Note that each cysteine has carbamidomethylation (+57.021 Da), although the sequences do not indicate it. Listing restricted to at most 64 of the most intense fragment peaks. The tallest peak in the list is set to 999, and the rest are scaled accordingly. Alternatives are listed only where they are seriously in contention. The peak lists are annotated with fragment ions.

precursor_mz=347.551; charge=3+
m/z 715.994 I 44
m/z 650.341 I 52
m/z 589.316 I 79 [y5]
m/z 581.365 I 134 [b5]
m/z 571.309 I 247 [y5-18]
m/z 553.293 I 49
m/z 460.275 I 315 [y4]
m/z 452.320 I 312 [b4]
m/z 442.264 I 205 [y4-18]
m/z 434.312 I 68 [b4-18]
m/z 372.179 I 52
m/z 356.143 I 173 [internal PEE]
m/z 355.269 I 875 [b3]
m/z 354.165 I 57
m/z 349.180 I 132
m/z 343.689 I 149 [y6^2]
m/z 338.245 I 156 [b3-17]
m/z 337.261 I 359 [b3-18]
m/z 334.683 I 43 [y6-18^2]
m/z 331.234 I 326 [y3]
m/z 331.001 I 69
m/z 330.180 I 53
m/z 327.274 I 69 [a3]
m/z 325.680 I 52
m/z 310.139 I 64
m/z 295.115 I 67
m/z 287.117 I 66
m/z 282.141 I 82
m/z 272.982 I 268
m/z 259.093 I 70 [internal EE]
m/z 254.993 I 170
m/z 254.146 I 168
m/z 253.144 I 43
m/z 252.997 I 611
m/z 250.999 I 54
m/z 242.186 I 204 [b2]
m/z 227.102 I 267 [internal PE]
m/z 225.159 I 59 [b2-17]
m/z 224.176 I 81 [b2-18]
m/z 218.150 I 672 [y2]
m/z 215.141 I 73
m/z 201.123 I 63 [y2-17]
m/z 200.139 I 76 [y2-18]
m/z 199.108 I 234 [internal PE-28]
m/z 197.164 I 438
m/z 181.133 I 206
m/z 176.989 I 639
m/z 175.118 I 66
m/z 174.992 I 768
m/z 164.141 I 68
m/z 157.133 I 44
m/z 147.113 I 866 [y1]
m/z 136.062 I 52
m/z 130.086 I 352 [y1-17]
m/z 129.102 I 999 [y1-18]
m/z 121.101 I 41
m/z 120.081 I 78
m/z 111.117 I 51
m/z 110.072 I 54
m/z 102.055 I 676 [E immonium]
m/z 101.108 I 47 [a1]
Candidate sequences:
* KLIPEELAK	99%
PTMs: none
Elemental formula: C48H85N11O14
Monoisotopic mass: 1039.6277 Da
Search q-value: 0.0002
Precursor neutral mass: 1039.631 Da
Order not shown by the fragments: K1-L2

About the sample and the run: The protease used was trypsin. MS/MS on Q Exactive HF, fragmentation by HCD.